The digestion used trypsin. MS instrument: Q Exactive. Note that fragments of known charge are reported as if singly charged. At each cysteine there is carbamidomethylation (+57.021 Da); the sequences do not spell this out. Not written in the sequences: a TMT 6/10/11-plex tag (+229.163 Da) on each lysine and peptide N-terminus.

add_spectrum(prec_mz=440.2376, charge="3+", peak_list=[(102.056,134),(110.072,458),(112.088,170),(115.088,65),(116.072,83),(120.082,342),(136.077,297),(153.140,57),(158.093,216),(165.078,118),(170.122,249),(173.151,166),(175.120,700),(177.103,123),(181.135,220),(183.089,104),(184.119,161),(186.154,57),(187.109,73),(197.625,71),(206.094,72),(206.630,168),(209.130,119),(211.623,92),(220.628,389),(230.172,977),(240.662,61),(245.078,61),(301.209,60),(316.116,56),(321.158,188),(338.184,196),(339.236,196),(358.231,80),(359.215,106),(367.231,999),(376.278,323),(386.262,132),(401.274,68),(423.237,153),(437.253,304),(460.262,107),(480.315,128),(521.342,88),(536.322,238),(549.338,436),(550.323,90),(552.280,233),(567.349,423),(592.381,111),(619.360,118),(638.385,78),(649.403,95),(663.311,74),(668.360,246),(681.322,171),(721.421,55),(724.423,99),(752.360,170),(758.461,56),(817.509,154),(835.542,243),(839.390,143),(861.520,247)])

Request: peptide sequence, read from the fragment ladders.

The precursor's neutral mass is 1317.691 Da, given m/z 440.2376 and charge 3+.

y-ion ladder, read starting at the C-terminus, from H2O plus a proton (19.018):
y1 175.120: +156.102 = R
y2 338.184: +163.064 = Y
y3 437.253: +99.069 = V
y4 552.280: +115.027 = D
y5 681.322: +129.042 = E
y6 752.360: +71.038 = A
y7 839.390: +87.030 = S
Remaining mass between the last y ion and MH+: 479.31 = a gap that fits H + L/I, after taking off the terminal +229.16 (order open)

Take a proton (1.007) as the start and read the b series from the N-terminus:
b1 367.231: +366.224 = H with the terminal +229.16
b2 480.315: +113.084 = L/I
b3 567.349: +87.034 = S
b4 638.385: +71.036 = A

We match the spectrum to HLSAEDVYR, calculated mass 1317.688 Da. The ladders do not distinguish L from I.

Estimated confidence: confident
Fragment annotation: E immonium at 102.06 | H immonium at 110.07 | R-NH3 immonium at 112.09 | Y immonium at 136.08 | y1-NH3 at 158.09 | y1 at 175.12 | b1++ at 184.12 | tag ion at 230.17 | b2++ at 240.66 | ED internal at 245.08 | AED internal at 316.12 | y2-NH3 at 321.16 | y2 at 338.18 | a1 at 339.24 | b1 at 367.23 | y3 at 437.25 | b2 at 480.32 | b3-H2O at 549.34 | y4 at 552.28 | b3 at 567.35 | b4 at 638.39 | y5-H2O at 663.31 | y5 at 681.32 | y6 at 752.36 | y7 at 839.39